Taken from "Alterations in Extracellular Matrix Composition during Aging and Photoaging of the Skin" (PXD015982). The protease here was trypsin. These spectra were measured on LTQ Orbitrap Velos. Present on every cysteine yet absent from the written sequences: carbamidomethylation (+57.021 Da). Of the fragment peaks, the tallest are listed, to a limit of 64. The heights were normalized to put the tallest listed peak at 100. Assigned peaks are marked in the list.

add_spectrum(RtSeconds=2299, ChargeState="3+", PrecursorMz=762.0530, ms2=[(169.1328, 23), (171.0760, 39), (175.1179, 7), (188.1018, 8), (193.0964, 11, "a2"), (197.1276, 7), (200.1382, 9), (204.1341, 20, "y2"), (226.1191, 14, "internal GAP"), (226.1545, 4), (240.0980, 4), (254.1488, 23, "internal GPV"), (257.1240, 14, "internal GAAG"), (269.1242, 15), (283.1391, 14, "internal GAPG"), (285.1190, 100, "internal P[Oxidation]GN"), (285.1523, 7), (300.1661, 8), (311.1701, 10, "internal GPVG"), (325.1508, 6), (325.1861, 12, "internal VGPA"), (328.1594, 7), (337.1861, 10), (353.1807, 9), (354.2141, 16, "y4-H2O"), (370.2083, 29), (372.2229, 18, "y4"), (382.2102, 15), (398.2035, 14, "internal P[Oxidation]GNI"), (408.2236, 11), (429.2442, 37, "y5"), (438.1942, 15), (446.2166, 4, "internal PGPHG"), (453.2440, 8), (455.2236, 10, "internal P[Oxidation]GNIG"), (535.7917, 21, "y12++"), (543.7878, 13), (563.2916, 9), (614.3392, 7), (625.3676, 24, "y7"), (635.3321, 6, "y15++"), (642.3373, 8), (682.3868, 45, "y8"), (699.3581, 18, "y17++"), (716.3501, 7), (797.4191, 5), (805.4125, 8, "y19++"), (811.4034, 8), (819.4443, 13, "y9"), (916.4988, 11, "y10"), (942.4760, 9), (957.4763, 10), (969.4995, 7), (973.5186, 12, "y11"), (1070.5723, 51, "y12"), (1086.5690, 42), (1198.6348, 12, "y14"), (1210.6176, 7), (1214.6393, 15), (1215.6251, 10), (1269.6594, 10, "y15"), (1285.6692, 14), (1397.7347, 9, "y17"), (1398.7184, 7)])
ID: GYP[Oxidation]GNIGP[Oxidation]VGAAGAPGPHGPVGPAGK
Confidence: 0.60
Close rivals: GYP[Oxidation]GNIGPVGAAGAP[Oxidation]GPHGPVGPAGK [0.10]; another sequence or form [0.30]